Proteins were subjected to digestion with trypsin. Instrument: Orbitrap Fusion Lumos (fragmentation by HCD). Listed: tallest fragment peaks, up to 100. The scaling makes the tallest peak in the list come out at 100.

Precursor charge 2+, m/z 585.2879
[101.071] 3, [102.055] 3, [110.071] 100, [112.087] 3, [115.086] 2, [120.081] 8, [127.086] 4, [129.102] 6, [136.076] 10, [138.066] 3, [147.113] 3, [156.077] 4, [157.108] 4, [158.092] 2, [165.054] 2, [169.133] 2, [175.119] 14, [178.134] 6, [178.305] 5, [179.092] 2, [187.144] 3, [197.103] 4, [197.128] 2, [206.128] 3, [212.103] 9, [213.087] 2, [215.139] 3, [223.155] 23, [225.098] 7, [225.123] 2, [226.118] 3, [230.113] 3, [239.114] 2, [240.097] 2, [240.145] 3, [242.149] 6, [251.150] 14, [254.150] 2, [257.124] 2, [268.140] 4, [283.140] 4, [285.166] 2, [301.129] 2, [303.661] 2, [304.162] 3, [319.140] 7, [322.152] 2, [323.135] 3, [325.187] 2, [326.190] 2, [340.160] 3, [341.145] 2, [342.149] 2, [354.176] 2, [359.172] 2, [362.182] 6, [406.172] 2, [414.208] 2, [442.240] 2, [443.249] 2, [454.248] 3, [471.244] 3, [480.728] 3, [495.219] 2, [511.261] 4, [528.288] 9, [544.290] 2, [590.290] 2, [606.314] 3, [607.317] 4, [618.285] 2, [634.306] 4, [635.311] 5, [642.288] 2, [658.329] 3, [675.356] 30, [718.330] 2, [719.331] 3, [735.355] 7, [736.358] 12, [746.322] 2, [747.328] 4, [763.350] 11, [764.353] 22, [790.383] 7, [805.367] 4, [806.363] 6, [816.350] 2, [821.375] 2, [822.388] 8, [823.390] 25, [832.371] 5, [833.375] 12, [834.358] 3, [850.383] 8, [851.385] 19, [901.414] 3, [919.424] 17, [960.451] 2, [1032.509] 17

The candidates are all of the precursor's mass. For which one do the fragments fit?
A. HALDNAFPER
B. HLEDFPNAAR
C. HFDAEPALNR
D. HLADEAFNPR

(B)

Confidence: 0.99
Fragment ions: 102.06 immonium E; 110.07 immonium H; 112.09 immonium R-NH3; 120.08 immonium F; 157.11 y1-H2O; 158.09 y1-NH3; 175.12 y1; 212.10 int(PN); 223.16 a2; 251.15 b2; 257.12 int(NAA); 283.14 int(PNA); 354.18 int(PNAA); 359.17 int(FPN); 362.18 b3-H2O; 414.21 y4-NH3; 495.22 b4; 511.26 y5-NH3; 528.29 y5; 642.29 b5; 658.33 y6-NH3; 675.36 y6; 790.38 y7; 901.41 y8-H2O; 919.42 y8; 1032.51 y9